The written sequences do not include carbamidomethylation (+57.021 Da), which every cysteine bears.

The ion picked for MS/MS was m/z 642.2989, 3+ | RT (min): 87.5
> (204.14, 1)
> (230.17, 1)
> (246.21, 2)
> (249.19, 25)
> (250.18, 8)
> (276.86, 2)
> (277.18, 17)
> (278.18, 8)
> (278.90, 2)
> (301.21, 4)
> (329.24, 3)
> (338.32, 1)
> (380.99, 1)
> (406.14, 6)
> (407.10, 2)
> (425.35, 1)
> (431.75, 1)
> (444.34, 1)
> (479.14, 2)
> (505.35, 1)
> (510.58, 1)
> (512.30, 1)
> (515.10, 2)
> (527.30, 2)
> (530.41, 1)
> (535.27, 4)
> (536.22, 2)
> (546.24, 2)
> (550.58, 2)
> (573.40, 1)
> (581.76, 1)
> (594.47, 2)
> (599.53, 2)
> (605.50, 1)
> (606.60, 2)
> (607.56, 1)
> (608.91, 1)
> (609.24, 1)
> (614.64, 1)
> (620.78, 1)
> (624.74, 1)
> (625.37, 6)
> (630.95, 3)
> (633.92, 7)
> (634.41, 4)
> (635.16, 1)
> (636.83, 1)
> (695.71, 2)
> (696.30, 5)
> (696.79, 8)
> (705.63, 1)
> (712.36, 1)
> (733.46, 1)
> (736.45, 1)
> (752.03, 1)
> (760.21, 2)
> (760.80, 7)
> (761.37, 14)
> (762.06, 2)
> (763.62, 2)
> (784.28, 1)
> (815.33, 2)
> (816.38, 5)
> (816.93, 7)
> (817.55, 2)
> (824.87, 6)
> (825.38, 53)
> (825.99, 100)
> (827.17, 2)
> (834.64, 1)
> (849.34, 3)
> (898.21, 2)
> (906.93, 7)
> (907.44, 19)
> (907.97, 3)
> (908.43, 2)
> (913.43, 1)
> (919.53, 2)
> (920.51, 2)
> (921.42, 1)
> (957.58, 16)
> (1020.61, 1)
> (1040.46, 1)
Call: IYEEVDSAVADAFSSHGK, very high, 99%
Molecular formula: C84H125N21O31; Calculated monoisotopic mass: 1923.8850 Da; Explained intensity: 21%; Source protein: cGMP-dependent protein kinase (AB1Y20_012674, A0AB34ILH4); Protein's organism: Prymnesium parvum
Peak identities: 249.19: a2 | 277.18: b2 | 406.14: b3 | 407.10: b3 13C | 515.10: y5 | 535.27: b4 | 536.22: b4 13C | 634.41: b5 | 824.87: y16(2+) | 907.44: b8 | 919.53: y9

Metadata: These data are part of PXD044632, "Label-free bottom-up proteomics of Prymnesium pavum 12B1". The material is from Prymnesium parvum. Recorded for this sample: strain: 12B1; material: lyophilized cell pellet; extract: tryptic peptides (urea/SDS lysate). The enzyme used for digestion was trypsin. The mass spectrometer used was Orbitrap Fusion, with CID as the fragmentation method. Fragment m/z values are accurate only to about 0.5.